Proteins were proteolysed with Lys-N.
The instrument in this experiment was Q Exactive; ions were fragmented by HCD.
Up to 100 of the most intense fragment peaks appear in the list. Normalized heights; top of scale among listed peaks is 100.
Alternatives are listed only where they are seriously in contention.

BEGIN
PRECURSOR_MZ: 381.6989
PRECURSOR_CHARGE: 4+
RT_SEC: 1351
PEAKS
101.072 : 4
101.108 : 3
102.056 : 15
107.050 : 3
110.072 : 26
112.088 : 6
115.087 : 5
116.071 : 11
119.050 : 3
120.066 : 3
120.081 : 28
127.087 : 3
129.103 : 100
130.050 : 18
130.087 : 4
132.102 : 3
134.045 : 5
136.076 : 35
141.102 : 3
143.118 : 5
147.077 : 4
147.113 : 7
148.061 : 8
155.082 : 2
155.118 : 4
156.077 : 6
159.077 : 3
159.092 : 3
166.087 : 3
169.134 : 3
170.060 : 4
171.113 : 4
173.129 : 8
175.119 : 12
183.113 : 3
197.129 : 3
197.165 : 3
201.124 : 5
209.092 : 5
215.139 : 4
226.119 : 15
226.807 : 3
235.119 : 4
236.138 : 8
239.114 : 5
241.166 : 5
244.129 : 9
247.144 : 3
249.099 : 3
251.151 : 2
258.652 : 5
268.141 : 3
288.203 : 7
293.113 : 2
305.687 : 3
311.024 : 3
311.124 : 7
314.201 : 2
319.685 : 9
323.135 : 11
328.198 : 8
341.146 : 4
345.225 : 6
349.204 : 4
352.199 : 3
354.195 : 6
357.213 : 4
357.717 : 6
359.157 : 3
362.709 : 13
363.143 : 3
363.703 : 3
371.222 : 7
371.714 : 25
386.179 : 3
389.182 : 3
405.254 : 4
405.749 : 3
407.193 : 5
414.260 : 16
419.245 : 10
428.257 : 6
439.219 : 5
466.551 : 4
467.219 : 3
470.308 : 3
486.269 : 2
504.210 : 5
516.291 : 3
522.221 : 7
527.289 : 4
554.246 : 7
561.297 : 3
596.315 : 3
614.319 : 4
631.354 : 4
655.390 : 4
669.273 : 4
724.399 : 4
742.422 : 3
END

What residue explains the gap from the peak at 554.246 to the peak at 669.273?
Gap: 115.027 | Match: aspartate (D) | Residue mass: 115.027

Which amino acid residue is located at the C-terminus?
It is glutamate (E).

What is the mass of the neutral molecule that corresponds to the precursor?
1522.766 Da, the result of (m/z minus 1.00728) times 4.

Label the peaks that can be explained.
immonium Q at 101.072, a1 at 101.108, immonium E at 102.056, immonium R-NH3 at 112.088, y1-H2O at 130.050, immonium Y at 136.076, y1 at 148.061, y2-H2O at 293.113, y2 at 311.124, b5-NH3++ at 319.685, b5++ at 328.198, internal DDK at 359.157, b6-H2O++ at 362.709, b6++ at 371.714, internal DKY at 407.193, b7++ at 428.257, y3 at 439.219, internal RLES at 486.269, internal DDKY at 522.221, y4 at 554.246, b5 at 655.390, y5 at 669.273, b6 at 742.422

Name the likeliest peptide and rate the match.
KQRLESIDDKYE
Assignment confidence: 99%